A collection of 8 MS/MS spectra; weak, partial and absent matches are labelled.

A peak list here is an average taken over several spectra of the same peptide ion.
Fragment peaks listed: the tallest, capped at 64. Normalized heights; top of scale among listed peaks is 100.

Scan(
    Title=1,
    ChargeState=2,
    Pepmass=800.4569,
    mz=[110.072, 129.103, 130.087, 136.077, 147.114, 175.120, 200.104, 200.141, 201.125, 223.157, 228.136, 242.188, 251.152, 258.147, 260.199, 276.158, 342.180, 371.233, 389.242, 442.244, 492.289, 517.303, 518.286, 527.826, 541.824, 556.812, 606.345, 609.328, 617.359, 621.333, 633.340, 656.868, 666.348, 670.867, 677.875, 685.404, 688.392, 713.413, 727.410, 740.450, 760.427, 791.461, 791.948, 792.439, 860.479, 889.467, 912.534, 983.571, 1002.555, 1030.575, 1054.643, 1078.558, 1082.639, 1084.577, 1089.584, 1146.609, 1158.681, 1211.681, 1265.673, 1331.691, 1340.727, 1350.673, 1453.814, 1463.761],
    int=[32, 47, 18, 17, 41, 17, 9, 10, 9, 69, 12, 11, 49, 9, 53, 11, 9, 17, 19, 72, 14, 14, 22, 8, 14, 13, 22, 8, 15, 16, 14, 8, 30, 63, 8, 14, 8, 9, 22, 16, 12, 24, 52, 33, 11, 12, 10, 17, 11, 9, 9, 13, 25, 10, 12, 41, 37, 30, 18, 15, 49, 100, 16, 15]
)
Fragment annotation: {"y1": 147.114, "y2": 260.199, "y3": 389.242, "y4": 518.286, "y5": 617.359, "y6": 688.392, "y8": 860.479, "y11": 1158.681, "b4": 442.244, "b7": 740.450, "b9": 912.534, "b10": 983.571, "b10^2": 492.289, "b11": 1082.639, "b11^2": 541.824, "b12": 1211.681, "b12^2": 606.345, "b13": 1340.727, "b13^2": 670.867, "b14": 1453.814, "b14^2": 727.410, "y1-H2O": 129.103, "y1-NH3": 130.087, "y2-H2O": 242.188, "y3-H2O": 371.233, "a11": 1054.643, "precursor-H2O^2": 791.461, "precursor-NH3^2": 791.948, "int. KA": 200.141, "int. VT": 201.125, "precursor-NH3^2+i": 792.439}
Call: RGIDKAVTAAVEELK
Match confidence: 99%
Intensity explained: 56%

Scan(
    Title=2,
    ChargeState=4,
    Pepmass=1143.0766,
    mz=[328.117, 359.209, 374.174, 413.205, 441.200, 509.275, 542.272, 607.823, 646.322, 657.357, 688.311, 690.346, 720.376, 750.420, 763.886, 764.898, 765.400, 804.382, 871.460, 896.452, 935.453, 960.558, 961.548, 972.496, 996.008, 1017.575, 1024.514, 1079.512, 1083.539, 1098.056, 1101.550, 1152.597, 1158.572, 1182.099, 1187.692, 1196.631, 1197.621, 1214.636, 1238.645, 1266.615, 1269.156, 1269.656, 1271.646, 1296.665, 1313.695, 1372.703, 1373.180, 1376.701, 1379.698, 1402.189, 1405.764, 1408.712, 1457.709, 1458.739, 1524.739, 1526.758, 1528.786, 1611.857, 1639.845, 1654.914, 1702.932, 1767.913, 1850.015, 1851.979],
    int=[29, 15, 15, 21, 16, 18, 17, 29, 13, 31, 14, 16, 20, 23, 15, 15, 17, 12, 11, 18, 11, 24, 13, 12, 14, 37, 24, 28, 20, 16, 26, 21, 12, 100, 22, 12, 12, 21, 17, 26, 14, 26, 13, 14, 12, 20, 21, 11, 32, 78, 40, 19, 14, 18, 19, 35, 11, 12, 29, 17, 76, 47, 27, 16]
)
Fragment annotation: {"y4": 509.275, "y7": 750.420, "y9": 960.558, "y10": 1017.575, "y12": 1187.692, "y14": 1405.764, "y17": 1702.932, "y18": 1850.015, "y23^2": 1269.156, "b38^3": 1408.712, "y29-H2O^2": 1611.857, "b6-NH3": 690.346, "b7-H2O": 804.382, "b26-NH3^2": 1524.739, "int. PEF": 374.174, "int. PEFWQ": 688.311, "y9+i": 961.548, "y23^2+i": 1269.656}
Call: RQEVHGN(deam)GLSSYPHPKLMPEFWQFPTVSMGLGPIGAIYQAK
Match confidence: 90%
Intensity explained: 29%

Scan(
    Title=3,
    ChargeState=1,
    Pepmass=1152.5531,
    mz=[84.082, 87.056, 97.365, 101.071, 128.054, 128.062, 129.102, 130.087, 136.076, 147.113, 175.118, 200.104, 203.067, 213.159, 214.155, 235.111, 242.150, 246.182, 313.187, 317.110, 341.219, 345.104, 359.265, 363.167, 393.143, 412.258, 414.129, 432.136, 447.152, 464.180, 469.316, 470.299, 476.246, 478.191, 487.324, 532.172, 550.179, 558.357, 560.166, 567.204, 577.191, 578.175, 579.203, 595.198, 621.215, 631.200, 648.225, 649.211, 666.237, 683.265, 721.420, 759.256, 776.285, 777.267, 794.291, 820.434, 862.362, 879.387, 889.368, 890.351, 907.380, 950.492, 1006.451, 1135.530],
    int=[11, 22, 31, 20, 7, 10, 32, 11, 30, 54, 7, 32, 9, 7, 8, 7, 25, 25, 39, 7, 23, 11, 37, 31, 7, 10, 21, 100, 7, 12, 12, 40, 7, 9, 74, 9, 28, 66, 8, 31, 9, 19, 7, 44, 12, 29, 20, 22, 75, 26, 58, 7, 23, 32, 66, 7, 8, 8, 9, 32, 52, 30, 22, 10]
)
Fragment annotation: {"y1": 147.113, "y2": 246.182, "y3": 359.265, "y4": 487.324, "y5": 558.357, "y6": 721.420, "y8": 950.492, "b2": 203.067, "b3": 317.110, "b4": 432.136, "b5": 595.198, "b6": 666.237, "b7": 794.291, "b8": 907.380, "b9": 1006.451, "y1-H2O": 129.102, "y4-H2O": 469.316, "b5-H2O": 577.191, "b5-NH3": 578.175, "b6-H2O": 648.225, "b6-NH3": 649.211, "b7-H2O": 776.285, "b7-NH3": 777.267, "b8-H2O": 889.368, "b8-NH3": 890.351, "a5": 567.204, "a8": 879.387, "precursor-NH3": 1135.530, "int. AQ": 200.104, "int. LV": 213.159, "int. QL-CO": 214.155, "int. YA": 235.111, "int. QL": 242.150, "int. AQL": 313.187, "int. QLV": 341.219, "int. DND": 345.104, "int. YAQ": 363.167, "int. NDY": 393.143, "int. AQLV": 412.258, "int. NDYA": 464.180, "int. YAQL": 476.246, "int. DYAQ": 478.191, "immonium K-NH3": 84.082, "immonium N": 87.056, "immonium Q": 101.071, "immonium Y": 136.076}
Call: SDNDYAQLVK
Match confidence: 99%
Intensity explained: 82%

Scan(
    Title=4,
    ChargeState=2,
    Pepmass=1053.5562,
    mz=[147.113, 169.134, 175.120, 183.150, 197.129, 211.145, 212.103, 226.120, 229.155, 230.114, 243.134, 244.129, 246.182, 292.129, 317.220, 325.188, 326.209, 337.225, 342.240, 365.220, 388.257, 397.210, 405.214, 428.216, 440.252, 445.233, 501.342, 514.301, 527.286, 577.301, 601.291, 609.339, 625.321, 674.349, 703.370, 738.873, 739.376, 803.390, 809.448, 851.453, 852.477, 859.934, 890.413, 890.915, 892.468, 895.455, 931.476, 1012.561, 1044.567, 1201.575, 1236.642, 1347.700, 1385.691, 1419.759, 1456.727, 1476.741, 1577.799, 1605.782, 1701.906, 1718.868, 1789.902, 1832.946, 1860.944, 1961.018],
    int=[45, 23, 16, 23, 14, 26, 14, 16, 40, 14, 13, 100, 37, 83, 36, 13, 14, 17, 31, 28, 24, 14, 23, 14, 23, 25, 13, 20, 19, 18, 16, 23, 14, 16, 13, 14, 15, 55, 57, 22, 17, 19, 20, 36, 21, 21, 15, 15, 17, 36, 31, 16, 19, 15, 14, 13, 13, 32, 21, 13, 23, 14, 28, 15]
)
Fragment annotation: {"y1": 147.113, "y2": 246.182, "y3": 317.220, "y4": 388.257, "y5": 501.342, "y16": 1701.906, "y16^2": 851.453, "b3": 292.129, "b4": 405.214, "b8": 892.468, "b13": 1347.700, "b13^2": 674.349, "b14": 1476.741, "b14^2": 738.873, "b15": 1605.782, "b15^2": 803.390, "b16": 1718.868, "b16^2": 859.934, "b17": 1789.902, "b17^2": 895.455, "b18": 1860.944, "y2-NH3": 229.155, "a15": 1577.799, "a18": 1832.946, "precursor-H2O^2": 1044.567, "int. LP-CO": 183.150, "int. LP": 211.145, "int. EL": 243.134, "b14^2+i": 739.376}
Call: SGFLPFSRPAMGVEELAAVK
Match confidence: 99%
Intensity explained: 48%

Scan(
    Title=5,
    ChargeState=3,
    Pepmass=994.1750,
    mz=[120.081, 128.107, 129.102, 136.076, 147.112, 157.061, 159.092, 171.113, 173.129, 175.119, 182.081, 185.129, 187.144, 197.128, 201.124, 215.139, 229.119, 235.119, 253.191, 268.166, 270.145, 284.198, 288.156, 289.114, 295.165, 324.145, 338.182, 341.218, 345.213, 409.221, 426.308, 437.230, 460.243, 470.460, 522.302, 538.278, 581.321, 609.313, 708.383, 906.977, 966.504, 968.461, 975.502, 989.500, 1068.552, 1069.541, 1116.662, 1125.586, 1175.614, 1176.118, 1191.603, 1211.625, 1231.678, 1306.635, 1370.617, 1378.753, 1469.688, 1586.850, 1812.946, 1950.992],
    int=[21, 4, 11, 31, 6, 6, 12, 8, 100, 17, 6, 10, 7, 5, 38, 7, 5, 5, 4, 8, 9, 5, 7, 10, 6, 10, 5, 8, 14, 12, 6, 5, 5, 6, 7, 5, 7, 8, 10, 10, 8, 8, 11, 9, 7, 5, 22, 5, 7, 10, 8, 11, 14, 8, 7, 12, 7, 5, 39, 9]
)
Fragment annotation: {"y1": 182.081, "y2": 295.165, "y9": 1116.662, "y10": 1231.678, "y11": 1378.753, "y13": 1586.850, "y15": 1812.946, "y15^2": 906.977, "y16^2": 975.502, "y17^2": 1068.552, "y19^2": 1175.614, "b2": 201.124, "b3": 288.156, "y16-H2O^2": 966.504, "b3-H2O": 270.145, "a2": 173.129, "int. GI": 171.113, "int. TL-CO": 187.144, "int. TL-H2O": 197.128, "int. TL": 215.139, "int. HP": 235.119, "int. PGI": 268.166, "int. GII": 284.198, "int. SNS": 289.114, "int. WH": 324.145, "int. LWH": 437.230, "int. TLWH": 538.278, "immonium F": 120.081, "immonium Y": 136.076, "immonium W": 159.092, "y19^2+i": 1176.118}
Call: SLSNSAATLWHPEAHFDWVRPGIILY
Match confidence: 90%
Intensity explained: 66%

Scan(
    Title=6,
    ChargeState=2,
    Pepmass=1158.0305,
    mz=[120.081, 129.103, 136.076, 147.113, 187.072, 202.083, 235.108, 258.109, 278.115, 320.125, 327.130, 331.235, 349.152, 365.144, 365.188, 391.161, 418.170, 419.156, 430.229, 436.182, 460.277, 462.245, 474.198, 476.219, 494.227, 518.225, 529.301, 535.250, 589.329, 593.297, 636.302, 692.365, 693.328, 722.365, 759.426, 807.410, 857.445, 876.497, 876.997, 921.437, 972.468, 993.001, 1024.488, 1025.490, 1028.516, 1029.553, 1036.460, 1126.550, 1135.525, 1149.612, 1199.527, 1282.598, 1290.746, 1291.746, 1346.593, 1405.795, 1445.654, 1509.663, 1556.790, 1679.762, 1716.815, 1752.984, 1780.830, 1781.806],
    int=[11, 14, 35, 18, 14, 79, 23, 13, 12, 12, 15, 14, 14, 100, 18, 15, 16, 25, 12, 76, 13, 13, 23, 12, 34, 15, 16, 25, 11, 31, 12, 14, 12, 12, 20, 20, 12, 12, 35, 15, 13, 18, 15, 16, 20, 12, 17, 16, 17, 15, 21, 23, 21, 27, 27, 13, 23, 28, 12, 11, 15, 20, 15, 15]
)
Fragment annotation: {"y1": 147.113, "y3": 365.188, "y4": 494.227, "y5": 593.297, "y6": 692.365, "y8": 921.437, "y9": 1036.460, "y10": 1199.527, "y11": 1346.593, "y12": 1509.663, "y14": 1679.762, "y15": 1780.830, "b2": 202.083, "b3": 365.144, "b4": 436.182, "b5": 535.250, "b6": 636.302, "b7": 693.328, "y1-H2O": 129.103, "y4-CH4SO": 430.229, "y4-H2O": 476.219, "y5-CH4SO": 529.301, "y8-CH4SO": 857.445, "y9-CH4SO": 972.468, "y10-CH4SO": 1135.525, "y11-CH4SO": 1282.598, "y12-CH4SO": 1445.654, "y15-CH4SO": 1716.815, "b4-H2O": 418.170, "b4-NH3": 419.156, "b5-NH3": 518.225, "int. YA": 235.108, "int. NY": 278.115, "int. NYA": 349.152, "int. YFY": 474.198, "immonium F": 120.081, "immonium Y": 136.076, "y15+i": 1781.806}
Call: SNYAVTGLYFYDNDVVEM(ox)AK
Match confidence: 99%
Intensity explained: 68%

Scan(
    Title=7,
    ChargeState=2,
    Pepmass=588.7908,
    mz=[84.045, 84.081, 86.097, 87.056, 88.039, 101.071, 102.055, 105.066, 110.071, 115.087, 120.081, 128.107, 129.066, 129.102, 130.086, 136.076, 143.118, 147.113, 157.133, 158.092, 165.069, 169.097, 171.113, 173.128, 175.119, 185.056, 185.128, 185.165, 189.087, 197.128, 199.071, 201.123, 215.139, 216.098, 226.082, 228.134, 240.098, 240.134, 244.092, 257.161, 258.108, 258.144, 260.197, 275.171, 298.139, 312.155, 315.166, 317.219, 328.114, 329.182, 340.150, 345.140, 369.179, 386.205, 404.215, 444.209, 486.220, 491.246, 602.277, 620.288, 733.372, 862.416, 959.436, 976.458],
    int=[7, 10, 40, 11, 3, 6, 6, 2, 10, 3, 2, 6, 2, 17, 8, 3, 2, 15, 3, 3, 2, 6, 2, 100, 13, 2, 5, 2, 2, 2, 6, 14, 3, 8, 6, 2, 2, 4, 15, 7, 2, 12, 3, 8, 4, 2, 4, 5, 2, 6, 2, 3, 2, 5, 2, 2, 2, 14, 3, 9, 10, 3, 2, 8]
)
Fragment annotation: {"y1": 147.113, "y2": 275.171, "y3": 404.215, "y4": 491.246, "y5": 620.288, "y6": 733.372, "y7": 862.416, "y8": 976.458, "b2": 201.123, "b3": 315.166, "b4": 444.209, "y1-H2O": 129.102, "y1-NH3": 130.086, "y2-H2O": 257.161, "y2-NH3": 258.144, "y3-H2O": 386.205, "y5-H2O": 602.277, "y8-NH3": 959.436, "b3-NH3": 298.139, "a2": 173.128, "int. NE-CO": 216.098, "int. NE-H2O": 226.082, "int. IN": 228.134, "int. EQ-H2O": 240.098, "int. NE": 244.092, "int. EQ": 258.108, "int. SEQ": 345.140, "int. NELE": 486.220, "immonium E-H2O": 84.045, "immonium K-NH3": 84.081, "immonium L/I": 86.097, "immonium N": 87.056, "immonium Q": 101.071, "immonium E": 102.055}
Call: SINELESEQK
Match confidence: 99%
Intensity explained: 76%

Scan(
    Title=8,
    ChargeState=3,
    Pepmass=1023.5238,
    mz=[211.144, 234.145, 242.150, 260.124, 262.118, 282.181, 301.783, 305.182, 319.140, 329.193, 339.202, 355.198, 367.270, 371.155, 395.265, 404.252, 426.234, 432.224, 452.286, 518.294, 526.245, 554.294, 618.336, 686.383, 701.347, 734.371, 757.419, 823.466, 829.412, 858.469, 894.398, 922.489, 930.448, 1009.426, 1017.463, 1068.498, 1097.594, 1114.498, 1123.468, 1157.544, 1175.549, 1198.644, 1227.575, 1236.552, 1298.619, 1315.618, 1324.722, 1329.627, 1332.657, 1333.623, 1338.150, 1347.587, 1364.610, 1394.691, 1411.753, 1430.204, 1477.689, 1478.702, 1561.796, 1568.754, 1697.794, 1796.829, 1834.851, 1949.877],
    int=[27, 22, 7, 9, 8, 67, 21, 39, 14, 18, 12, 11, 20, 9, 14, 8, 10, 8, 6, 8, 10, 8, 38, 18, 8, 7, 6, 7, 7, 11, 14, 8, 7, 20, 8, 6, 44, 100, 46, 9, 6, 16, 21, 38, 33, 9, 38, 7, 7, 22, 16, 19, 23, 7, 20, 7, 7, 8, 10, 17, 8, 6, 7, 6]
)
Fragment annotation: {"y3": 329.193, "y13": 1324.722, "y14": 1411.753, "y5-NH3": 554.294, "y14-NH3": 1394.691, "b6-H2O": 526.245, "b13-H2O": 1227.575, "a3": 260.124}
Call: SAENAAAM(ox)TPEVGVVTLSPGSVNVLSELPGR
Match confidence: 60%
Other possibilities: VMPYTHKQLLMVARDVTQM(ox)HQLEGAR, probability 15%

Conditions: Species sampled: Escherichia coli. Acquired with HCD fragmentation.